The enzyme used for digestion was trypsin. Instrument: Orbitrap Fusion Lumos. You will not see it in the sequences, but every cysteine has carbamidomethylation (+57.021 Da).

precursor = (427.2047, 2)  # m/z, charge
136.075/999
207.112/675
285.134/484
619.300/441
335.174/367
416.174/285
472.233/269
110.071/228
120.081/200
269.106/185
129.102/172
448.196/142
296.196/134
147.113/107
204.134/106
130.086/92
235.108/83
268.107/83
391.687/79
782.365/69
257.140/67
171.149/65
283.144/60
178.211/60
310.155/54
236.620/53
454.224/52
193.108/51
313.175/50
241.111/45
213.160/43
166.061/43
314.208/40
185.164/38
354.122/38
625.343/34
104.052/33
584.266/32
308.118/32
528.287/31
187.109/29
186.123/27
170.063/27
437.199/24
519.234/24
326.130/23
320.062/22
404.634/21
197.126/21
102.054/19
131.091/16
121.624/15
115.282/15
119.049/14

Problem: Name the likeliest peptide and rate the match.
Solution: AYFHMGK [near certain, 99%]

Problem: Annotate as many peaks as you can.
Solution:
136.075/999 imm(Y)
207.112/675 a2
285.134/484 int. FH
619.300/441 y5
335.174/367 y3
416.174/285 int. FHM
472.233/269 y4
110.071/228 imm(H)
120.081/200 imm(F)
269.106/185 int. HM
129.102/172 y1-H2O
448.196/142 int. YFH
296.196/134 unassigned
147.113/107 y1
204.134/106 y2
130.086/92 y1-NH3
235.108/83 b2
268.107/83 unassigned
391.687/79 y6 2+
782.365/69 y6
257.140/67 int. FH-CO
171.149/65 unassigned
283.144/60 unassigned
178.211/60 unassigned
310.155/54 y5 2+
236.620/53 y4 2+
454.224/52 y4-H2O
193.108/51 unassigned
313.175/50 unassigned
241.111/45 int. HM-CO
213.160/43 unassigned
166.061/43 unassigned
314.208/40 unassigned
185.164/38 unassigned
354.122/38 unassigned
625.343/34 unassigned
104.052/33 imm(M)
584.266/32 unassigned
308.118/32 unassigned
528.287/31 unassigned
187.109/29 y2-NH3
186.123/27 y2-H2O
170.063/27 unassigned
437.199/24 unassigned
519.234/24 b4
326.130/23 int. HMG
320.062/22 unassigned
404.634/21 unassigned
197.126/21 unassigned
102.054/19 unassigned
131.091/16 y1-NH3 13C
121.624/15 unassigned
115.282/15 unassigned
119.049/14 unassigned

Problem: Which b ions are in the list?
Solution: b2 and b4.

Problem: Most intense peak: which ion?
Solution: Ion: imm(Y). m/z: 136.075. Corresponds to the immonium ion of tyrosine.

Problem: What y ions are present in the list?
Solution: y1, y2, y3, y4, y5 and y6.

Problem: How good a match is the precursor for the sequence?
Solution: The error is -0.5 ppm relative to the theoretical m/z of 427.2049.